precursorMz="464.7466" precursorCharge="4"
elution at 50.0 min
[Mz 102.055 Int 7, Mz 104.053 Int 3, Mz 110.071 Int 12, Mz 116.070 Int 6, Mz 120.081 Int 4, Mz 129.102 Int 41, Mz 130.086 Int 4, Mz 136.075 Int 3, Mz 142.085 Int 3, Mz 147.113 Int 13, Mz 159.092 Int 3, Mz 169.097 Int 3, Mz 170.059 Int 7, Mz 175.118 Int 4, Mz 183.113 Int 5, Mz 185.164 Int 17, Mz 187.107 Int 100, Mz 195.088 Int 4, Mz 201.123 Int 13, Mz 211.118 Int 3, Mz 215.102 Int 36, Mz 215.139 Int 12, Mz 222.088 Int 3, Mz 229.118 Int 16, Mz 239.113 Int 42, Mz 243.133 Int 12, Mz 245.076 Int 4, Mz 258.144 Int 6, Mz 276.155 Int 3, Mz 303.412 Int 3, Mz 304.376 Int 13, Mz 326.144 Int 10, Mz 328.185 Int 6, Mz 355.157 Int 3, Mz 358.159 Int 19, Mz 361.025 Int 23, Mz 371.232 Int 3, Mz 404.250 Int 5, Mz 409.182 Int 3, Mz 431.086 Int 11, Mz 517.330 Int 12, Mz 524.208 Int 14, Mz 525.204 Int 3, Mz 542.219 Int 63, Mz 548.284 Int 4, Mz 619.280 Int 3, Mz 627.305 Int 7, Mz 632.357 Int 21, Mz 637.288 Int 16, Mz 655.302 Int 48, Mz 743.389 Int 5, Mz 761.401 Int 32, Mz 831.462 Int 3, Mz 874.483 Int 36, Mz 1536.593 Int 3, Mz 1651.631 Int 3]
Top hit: THSSDILDLLEDLKEK
P(correct): 0.99
PTMs: none; Formula: C80H134N20O30; Error: -0.1 ppm; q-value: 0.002; Protein match: EF-hand domain-containing protein (PCOR1329_LOCUS14376, A0ABN9QUT7)
Fragment matches: 239.11 b2 | 129.10 y1-18 | 874.48 y7 | 761.40 y6 | 632.36 y5 | 358.16 internal-LED | 147.11 y1 | 110.07 Imm-H | 517.33 y4 | 326.14 b3 | 102.06 Imm-E | 258.14 y2-18 | 404.25 y3 | 743.39 y6-18 | 548.28 b10^2 | 130.09 y1-17 | 211.12 a2 | 276.16 y2

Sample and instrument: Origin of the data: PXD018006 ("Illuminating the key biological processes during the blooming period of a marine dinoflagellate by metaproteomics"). The biological material was derived from Prorocentrum donghaiense. Sample conditions: material: cells (field phytoplankton); setting: coastal sea, dinoflagellate bloom area; extract: tryptic peptides, high-pH reversed-phase fraction. Digested with trypsin. Acquisition details: instrument Q Exactive HF, fragmentation HCD.